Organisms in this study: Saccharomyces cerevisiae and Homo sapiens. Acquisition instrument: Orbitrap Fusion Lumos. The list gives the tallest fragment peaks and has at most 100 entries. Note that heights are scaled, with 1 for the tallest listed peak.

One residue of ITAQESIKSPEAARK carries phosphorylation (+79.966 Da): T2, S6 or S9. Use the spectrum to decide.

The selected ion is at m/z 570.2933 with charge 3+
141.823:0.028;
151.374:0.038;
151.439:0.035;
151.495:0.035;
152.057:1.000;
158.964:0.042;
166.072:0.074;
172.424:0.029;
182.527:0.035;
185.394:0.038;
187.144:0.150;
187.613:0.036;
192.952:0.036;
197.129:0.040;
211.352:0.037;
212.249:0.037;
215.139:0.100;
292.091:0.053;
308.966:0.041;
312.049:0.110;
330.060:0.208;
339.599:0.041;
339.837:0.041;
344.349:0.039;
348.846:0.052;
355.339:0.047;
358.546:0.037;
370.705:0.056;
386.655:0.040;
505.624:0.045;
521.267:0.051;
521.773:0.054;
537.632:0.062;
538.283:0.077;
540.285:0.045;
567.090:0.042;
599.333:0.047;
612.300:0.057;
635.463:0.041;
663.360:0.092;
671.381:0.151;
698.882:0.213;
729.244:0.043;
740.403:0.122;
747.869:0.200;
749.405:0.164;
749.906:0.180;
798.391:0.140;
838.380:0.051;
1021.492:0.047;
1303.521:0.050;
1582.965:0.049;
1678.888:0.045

Site = S9; peptide = ITAQESIKS(ph)PEAARK. Supporting ion data: y9^2 at 540.285 and y7 at 838.380. Fit: S9, not S6. Modification at S9 explains b2 at 215.139, y13^2 at 747.869 and y7 at 838.380; modification at T2 does not.

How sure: secure, 99%
Explained peaks: a2 at 187.144 | b2-H2O at 197.129 | b2 at 215.139 | y7-H3PO4^2 at 370.705 | precursor-H3PO4^3 at 537.632 | y9^2 at 540.285 | y11-H3PO4^2 at 599.333 | b6-H2O at 612.300 | y12-H3PO4^2 at 663.360 | y6 at 671.381 | y13-H3PO4^2 at 698.882 | y7-H3PO4 at 740.403 | y13^2 at 747.869 | y14-H3PO4^2 at 749.405 | y14-H3PO4^2 13C at 749.906 | y14^2 at 798.391 | y7 at 838.380